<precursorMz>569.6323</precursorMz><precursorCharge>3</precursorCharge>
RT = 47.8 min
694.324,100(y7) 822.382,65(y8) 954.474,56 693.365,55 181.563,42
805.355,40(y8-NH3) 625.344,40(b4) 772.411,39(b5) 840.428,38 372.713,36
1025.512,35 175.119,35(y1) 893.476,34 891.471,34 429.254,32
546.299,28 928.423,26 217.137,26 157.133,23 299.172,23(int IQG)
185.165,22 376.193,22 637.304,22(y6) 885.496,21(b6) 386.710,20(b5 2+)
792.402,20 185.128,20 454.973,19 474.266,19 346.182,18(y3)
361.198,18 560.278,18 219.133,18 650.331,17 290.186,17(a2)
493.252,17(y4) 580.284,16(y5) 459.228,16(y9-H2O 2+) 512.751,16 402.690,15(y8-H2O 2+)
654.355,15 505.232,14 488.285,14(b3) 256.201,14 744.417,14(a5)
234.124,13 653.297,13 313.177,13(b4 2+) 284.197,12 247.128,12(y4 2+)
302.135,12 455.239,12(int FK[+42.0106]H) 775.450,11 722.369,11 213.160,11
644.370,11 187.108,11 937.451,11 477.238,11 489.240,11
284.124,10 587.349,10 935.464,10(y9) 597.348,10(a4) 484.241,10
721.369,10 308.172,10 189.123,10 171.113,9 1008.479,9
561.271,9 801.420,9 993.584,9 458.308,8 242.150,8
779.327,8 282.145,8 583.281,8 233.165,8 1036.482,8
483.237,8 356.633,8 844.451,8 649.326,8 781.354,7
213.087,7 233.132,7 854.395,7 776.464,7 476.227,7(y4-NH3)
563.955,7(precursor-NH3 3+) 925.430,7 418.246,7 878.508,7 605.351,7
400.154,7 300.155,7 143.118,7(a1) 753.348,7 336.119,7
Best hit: K[+42.0106]FK[+42.0106]HFIQGGSFGNR
Confidence: fairly high
Other possibilities: n/a
Formula: C79H115N23O20
Intensity explained: 35%
Bonds covered: 10 of 13
Neutral mass: 1705.875 Da

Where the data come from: The biological material was derived from Saccharomyces cerevisiae. The sample: material: cells; medium: medium lacking leucine and uracil. The proteins were cleaved with trypsin. Mass spectrometer: Orbitrap Eclipse. Fragmentation method: HCD.